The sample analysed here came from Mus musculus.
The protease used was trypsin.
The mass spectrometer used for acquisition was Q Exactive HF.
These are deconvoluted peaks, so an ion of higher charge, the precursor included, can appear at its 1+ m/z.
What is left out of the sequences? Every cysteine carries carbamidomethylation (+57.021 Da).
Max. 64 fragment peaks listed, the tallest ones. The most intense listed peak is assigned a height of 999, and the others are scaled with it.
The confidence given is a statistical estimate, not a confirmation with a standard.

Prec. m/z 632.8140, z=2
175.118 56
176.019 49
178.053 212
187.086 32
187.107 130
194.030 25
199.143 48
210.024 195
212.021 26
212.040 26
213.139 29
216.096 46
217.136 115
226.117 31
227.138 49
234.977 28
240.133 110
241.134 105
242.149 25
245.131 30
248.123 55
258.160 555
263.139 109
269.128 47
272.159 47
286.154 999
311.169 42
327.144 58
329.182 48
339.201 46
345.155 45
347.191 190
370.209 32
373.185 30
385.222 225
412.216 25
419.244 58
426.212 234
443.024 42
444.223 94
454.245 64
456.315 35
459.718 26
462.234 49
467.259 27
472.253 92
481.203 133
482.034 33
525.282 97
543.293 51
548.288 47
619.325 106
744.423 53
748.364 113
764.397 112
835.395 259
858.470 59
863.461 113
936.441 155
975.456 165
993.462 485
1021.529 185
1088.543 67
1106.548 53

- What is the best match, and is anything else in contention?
  SALGTSEAEMLR
Assignment confidence: confident, 99%
Other candidates: n/a

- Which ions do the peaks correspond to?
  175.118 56 y1
176.019 49 unknown
178.053 212 unknown
187.086 32 unknown
187.107 130 unknown
194.030 25 unknown
199.143 48 unknown
210.024 195 unknown
212.021 26 unknown
212.040 26 unknown
213.139 29 unknown
216.096 46 unknown
217.136 115 unknown
226.117 31 unknown
227.138 49 unknown
234.977 28 unknown
240.133 110 unknown
241.134 105 unknown
242.149 25 internal-ALG
245.131 30 unknown
248.123 55 unknown
258.160 555 unknown
263.139 109 unknown
269.128 47 unknown
272.159 47 b3
286.154 999 unknown
311.169 42 b4-18
327.144 58 unknown
329.182 48 b4
339.201 46 unknown
345.155 45 unknown
347.191 190 unknown
370.209 32 unknown
373.185 30 unknown
385.222 225 unknown
412.216 25 b5-18
419.244 58 y3
426.212 234 unknown
443.024 42 unknown
444.223 94 unknown
454.245 64 unknown
456.315 35 unknown
459.718 26 y8-18^2
462.234 49 unknown
467.259 27 unknown
472.253 92 unknown
481.203 133 unknown
482.034 33 unknown
525.282 97 unknown
543.293 51 unknown
548.288 47 y4
619.325 106 y5
744.423 53 unknown
748.364 113 y6
764.397 112 unknown
835.395 259 y7
858.470 59 unknown
863.461 113 unknown
936.441 155 y8
975.456 165 y9-18
993.462 485 y9
1021.529 185 unknown
1088.543 67 y10-18
1106.548 53 y10

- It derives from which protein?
  Predicted gene, 57848 (Tsc22d4, Q3U1U6), residues 445 to 456.

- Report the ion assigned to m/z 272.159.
  Ion: b3. m/z: 272.159. Corresponds to the first 3 residues (SAL), charge 1+.

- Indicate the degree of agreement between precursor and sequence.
  m/z calculated: 632.8137. Resulting error: +0.4 ppm.